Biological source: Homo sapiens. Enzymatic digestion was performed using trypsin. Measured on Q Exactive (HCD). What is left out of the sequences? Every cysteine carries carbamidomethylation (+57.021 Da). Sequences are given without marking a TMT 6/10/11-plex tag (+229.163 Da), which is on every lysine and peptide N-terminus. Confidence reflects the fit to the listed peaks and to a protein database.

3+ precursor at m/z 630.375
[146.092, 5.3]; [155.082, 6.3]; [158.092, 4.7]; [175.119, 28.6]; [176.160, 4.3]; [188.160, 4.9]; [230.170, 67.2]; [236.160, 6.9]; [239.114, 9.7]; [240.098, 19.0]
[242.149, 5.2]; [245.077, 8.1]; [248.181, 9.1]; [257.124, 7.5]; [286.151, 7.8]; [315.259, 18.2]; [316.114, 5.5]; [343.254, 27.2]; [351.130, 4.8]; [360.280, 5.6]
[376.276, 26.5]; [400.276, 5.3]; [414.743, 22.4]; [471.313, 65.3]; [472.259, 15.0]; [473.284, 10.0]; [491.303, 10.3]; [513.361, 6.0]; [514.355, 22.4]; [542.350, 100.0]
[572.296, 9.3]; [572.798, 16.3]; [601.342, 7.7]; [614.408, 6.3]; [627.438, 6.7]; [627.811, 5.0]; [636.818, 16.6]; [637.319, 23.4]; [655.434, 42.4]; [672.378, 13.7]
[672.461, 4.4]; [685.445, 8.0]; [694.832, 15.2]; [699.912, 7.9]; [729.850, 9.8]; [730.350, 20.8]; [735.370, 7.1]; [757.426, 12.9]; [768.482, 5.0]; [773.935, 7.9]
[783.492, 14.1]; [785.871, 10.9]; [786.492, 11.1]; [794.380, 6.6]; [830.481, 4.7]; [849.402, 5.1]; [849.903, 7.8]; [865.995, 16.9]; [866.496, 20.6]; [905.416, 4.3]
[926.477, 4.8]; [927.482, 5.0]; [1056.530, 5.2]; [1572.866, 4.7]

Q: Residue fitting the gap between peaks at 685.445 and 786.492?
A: Observed 101.047, residue mass 101.048, matched to threonine (T).

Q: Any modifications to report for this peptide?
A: Negative.

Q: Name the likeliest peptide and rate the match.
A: LGLTATLVREDDK, almost certain

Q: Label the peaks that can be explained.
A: 230.170 (tag ion), 343.254 (b1), 376.276 (y1), 315.259 (a1), 757.426 (b12++), 786.492 (b6), 491.303 (y2), 685.445 (b5), 699.912 (b11++), 773.935 (y12++), 735.370 (y4), 614.408 (b4), 513.361 (b3), 400.276 (b2), 768.482 (b6-H2O)

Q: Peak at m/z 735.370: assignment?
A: Ion: y4. m/z: 735.370. Corresponds to the last 4 residues (EDDK), charge 1+.

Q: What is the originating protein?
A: General transcription and DNA repair factor IIH helicase/translocase subunit XPB (ERCC3, P19447), residues 464 to 476.

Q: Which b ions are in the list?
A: b1, b2, b3, b4, b5, b6, b11 and b12.

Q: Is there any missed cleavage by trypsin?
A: 1, after R9.